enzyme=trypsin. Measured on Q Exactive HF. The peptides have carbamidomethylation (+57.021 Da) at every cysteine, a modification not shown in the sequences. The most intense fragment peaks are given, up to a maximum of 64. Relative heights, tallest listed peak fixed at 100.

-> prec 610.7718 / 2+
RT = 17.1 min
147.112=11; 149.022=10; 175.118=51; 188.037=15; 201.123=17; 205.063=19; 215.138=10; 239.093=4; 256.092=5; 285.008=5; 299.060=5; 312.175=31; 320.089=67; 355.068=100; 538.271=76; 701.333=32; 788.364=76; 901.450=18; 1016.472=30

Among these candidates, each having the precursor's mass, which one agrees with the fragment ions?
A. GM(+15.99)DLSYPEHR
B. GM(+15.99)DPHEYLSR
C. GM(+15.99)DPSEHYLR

A (GM(+15.99)DLSYPEHR).

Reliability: confident
Annotation:
788.364 → y6
538.271 → y4
320.089 → b3
175.118 → y1
701.333 → y5
312.175 → y2
1016.472 → y8
205.063 → b2
901.450 → y7
201.123 → internal-LS
256.092 → b3-64